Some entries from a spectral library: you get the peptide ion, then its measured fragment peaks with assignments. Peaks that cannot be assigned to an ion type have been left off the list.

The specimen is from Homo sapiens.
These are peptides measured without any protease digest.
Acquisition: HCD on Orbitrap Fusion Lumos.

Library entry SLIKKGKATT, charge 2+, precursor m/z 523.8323
120.065  0.112 <y1>
145.097  0.076 <internal AT-CO>
155.081  0.132 <internal AT-H2O>
173.092  0.091 <internal AT>
173.128  1.000 <a2>
186.123  0.102 <internal KG>
201.123  0.750 <b2>
203.103  0.184 <y2-H2O>
221.113  0.186 <y2>
242.186  0.129 <internal IK>
314.207  0.081 <b3>
367.232  0.270 <y7²⁺>
404.773  0.152 <b8-H2O²⁺>
413.779  0.115 <b8²⁺>
423.774  0.895 <y8²⁺>
455.297  0.185 <b9-H2O²⁺>
464.303  0.850 <b9²⁺>
477.266  0.286 <y5>
480.316  0.161 <y9²⁺>
514.827  0.806 <precursor-H2O²⁺>
605.363  0.525 <y6>
733.458  0.902 <y7>
755.511  0.183 <b7>
808.535  0.150 <b8-H2O>
826.553  0.181 <b8>
828.534  0.120 <y8-H2O>
846.543  0.661 <y8>
Match confidence: very strong, 99%

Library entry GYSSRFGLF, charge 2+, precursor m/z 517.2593
120.081  0.239 <immonium F>
136.076  0.391 <immonium Y>
143.118  0.091 <internal GL-CO>
166.086  0.272 <y1>
171.113  0.087 <internal GL>
193.097  0.646 <a2>
205.097  0.016 <internal FG>
221.092  0.108 <b2>
261.160  0.132 <y2-H2O>
279.171  0.027 <y2>
308.125  0.021 <b3>
318.182  0.017 <y3-H2O>
331.173  0.013 <internal SSR>
425.714  0.014 <b8-H2O²⁺>
508.254  0.023 <precursor-H2O²⁺>
508.757  0.025 <precursor-H2O²⁺ M+1>
551.257  0.056 <b5>
639.363  0.037 <y5>
698.323  0.026 <b6>
726.394  0.160 <y6>
737.338  0.020 <b7-H2O>
755.349  0.103 <b7>
795.417  0.023 <y7-H2O>
813.426  1.000 <y7>
840.438  0.153 <a8>
850.421  0.045 <b8-H2O>
868.432  0.229 <b8>
Match confidence: very strong, 99%

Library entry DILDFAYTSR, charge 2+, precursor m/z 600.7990
120.081  0.063 <immonium F>
136.076  0.026 <immonium Y>
175.119  0.035 <y1>
201.124  1.000 <a2>
219.113  0.013 <internal FA>
229.118  0.472 <b2>
235.108  0.017 <internal AY>
245.125  0.012 <y2-NH3>
262.151  0.029 <y2>
263.103  0.011 <internal DF>
334.140  0.030 <internal DFA>
342.202  0.046 <b3>
346.173  0.017 <y3-NH3>
363.199  0.070 <y3>
372.687  0.014 <y6²⁺>
376.187  0.029 <internal LDF>
447.224  0.014 <internal LDFA>
457.230  0.050 <b4>
509.236  0.010 <y4-NH3>
526.263  0.248 <y4>
597.300  0.347 <y5>
744.368  0.563 <y6>
841.387  0.022 <y7-H2O>
842.376  0.017 <y7-NH3>
859.395  0.810 <y7>
954.468  0.033 <y8-H2O>
955.457  0.022 <y8-NH3>
972.479  0.745 <y8>
Match confidence: very strong, 99%